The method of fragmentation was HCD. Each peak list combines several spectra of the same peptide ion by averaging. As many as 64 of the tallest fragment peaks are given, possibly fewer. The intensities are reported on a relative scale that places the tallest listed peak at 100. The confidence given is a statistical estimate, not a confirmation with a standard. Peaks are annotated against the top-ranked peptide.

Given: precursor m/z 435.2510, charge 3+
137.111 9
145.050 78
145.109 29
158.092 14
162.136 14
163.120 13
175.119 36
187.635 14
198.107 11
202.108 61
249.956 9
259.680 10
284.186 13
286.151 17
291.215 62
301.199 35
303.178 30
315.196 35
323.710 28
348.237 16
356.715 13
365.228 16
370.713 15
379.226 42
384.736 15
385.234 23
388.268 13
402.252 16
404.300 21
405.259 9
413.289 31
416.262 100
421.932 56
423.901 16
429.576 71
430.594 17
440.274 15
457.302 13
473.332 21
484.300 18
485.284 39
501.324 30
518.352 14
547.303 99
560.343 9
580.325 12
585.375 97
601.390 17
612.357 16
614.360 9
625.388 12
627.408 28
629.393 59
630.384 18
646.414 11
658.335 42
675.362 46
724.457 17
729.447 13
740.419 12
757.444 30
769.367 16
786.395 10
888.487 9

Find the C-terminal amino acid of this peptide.
R (arginine).

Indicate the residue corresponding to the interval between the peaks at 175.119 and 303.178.
The gap is 128.059, which matches glutamine (Q), residue mass 128.059.

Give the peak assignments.
y1+ +R: 175.119
y2+ +Q: 303.178
y3+ +I: 416.262
y4+ +M: 547.303
y5+ +Q: 675.362
b3+ +[iTRAQ4plex]-RTV: 501.324
b4++ +Q: 315.196
b5+ +Q: 757.444
b5++: 379.226
b6+ +M: 888.487
y1-NH3+: 158.092
y2-NH3+: 286.151
y5-NH3+: 658.335
y6-NH3+: 786.395
b2-NH3+: 385.234
b3-NH3+: 484.300
b4-NH3+: 612.357
b5-NH3+: 740.419
b5-NH3++: 370.713
a3+: 473.332
a5+: 729.447
prec-NH3+++: 429.576
intact tag: 145.109

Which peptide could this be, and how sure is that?
[iTRAQ4plex]-RTVQQMIQR (near certain)